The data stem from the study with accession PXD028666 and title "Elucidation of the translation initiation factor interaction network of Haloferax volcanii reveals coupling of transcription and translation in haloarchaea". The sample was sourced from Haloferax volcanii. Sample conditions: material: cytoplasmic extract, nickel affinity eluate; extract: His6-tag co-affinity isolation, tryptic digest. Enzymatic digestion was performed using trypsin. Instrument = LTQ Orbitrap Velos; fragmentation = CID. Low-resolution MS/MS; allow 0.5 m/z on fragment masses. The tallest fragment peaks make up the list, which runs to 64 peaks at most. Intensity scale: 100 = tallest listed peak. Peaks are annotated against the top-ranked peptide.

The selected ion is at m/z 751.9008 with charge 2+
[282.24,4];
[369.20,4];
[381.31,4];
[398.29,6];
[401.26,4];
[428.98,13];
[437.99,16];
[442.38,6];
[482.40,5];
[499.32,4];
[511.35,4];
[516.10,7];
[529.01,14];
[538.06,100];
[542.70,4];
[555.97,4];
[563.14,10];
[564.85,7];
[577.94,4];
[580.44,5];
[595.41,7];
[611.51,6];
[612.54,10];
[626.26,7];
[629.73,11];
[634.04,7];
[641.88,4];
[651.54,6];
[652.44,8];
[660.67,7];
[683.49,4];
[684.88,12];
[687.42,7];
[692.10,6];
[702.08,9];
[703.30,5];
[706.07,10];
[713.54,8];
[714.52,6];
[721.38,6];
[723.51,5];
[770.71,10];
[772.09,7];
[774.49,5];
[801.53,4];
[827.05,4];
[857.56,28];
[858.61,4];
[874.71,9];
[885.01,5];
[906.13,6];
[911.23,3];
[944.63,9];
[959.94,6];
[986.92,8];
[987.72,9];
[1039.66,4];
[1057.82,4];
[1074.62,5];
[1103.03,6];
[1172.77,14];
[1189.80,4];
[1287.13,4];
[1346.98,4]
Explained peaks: 437.99 is y8^2; 538.06 is y10^2 +AE; 1189.80 is y11 +D; 1172.77 is b12; 442.38 is y3-NH3; 713.54 is y6-NH3; 770.71 is y7-NH3; 428.98 is y8-H2O^2; 1057.82 is y10-NH3; 529.01 is y10-H2O^2; 482.40 is b5-H2O; 612.54 is y5-NH3 or b6-NH3; 629.73 is y5 or b6; 857.56 is y8-NH3 or b9-NH3; 874.71 is y8 or b9
Rank 1: SLLDAESGTAVQRR
Confidence: probable
Also possible: -
Molecular formula: C61H107N21O23
Calculated mass: 1501.7849 Da
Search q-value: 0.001
Taxon: Haloferax volcanii
Order taken from the database: S1-L3, A5-E6, S7-Q12